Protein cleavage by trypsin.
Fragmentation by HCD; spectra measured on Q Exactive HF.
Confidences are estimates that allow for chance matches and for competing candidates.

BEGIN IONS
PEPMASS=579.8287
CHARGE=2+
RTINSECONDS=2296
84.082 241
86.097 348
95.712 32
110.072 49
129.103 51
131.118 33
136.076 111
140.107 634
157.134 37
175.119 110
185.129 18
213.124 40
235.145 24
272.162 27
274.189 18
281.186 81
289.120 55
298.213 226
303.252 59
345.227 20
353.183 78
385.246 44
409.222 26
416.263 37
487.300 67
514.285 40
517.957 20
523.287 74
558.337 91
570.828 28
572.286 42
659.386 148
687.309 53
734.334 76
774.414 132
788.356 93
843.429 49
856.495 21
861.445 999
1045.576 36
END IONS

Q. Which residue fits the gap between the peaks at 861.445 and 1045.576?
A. Gap: 184.131 | Match: lysine (K) with propionylation | Residue mass: 184.121

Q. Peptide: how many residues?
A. Its length is 11 residues.

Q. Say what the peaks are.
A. y1 +R at 175.119, y2 +V at 274.189, y3 +A at 345.227, y4 +A at 416.263, y5 +A at 487.300, y6 +A at 558.337, y7 +T at 659.386, y8 +D at 774.414, y9 +S at 861.445, y10 +K[+56.0262] at 1045.576, y10++ at 523.287, b2 +LK[+56.0262] at 298.213, b3 +S at 385.246, y9-H2O at 843.429, y10-H2O++ at 514.285, b2-NH3 at 281.186, parent-H2O++ at 570.828, internal K[+56.0262]S at 272.162, Imm-L/I at 86.097

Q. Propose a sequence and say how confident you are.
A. LK[+56.0262]SDTAAAAVR [90%]

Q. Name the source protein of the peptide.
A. Ubiquitin-like modifier-activating enzyme 1 (UBA1, P22314), residues 527 to 537.

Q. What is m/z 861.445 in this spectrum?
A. The peak at m/z 861.445 belongs to y9, i.e. the last 9 residues (SDTAAAAVR), charge 1+.

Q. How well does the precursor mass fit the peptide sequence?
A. m/z (calc) = 579.8275; error = +2.1 ppm.